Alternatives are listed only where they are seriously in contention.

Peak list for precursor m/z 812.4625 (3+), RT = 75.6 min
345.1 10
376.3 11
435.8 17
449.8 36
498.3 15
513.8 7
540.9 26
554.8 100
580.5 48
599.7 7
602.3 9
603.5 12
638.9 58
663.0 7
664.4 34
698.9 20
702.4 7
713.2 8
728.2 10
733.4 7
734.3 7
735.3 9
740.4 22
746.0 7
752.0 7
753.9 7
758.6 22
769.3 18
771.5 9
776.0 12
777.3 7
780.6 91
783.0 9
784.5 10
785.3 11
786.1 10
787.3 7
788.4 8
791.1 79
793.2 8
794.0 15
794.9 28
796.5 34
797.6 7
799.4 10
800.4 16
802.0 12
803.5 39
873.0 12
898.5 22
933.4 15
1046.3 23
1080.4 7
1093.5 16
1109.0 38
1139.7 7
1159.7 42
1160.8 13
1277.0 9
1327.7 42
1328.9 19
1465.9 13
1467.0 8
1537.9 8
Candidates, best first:
- [+229.1629]-DK[+229.1629]PVPLPAPEMTVK[+42.0106]QER (99%)
PTMs: a TMT 6/10/11-plex tag on the N-terminus, a TMT 6/10/11-plex tag on K2 and acetylation on K14 | Chemical formula: C103[13C]8H185N25[15N]2O31S | Mass error: -0.1 ppm | Intensity explained: 49% | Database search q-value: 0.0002 | Protein: Bromodomain-containing protein 8 (BRD8, Q9H0E9) | Position in protein: 468-484 | Measured neutral mass: 2434.366 Da | Residues whose order the peaks leave open: P9-E10, M11-V13, K14-R17
Fragment assignments:
554.8: b6++
638.9: b8++
580.5: y9++
1327.7: y11+
1159.7: y9+
1109.0: b6+
449.8: b4++
664.4: y11++
1046.3: y16++
898.5: b4+
1328.9: y11+ M+1
769.3: y13++
498.3: b5++
933.4: y7+
1160.8: y9+ M+1
603.5: b7++
784.5: y6-H2O+
799.4: b3+
345.1: b1+
602.3: y4+
771.5: a3+
1277.0: b8+
1537.9: y13+
752.0: b10++
702.4: b2+

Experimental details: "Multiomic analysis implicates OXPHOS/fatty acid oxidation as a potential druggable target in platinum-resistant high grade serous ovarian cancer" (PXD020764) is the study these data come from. The origin of the sample is Homo sapiens. Recorded for this sample: material: cells; health: high grade serous ovarian cancer; extract: acetyl-lysine peptide enrichment (acetylome); multiplexed conditions: cell line pairs (platinum-sensitive and resistant), carboplatin 8 h, 24 h or vehicle, plus bridge channel. Enzyme used for proteolysis: trypsin. The instrument in this experiment was Orbitrap Fusion; ions were fragmented by CID. Low-resolution MS/MS; allow 0.5 m/z on fragment masses.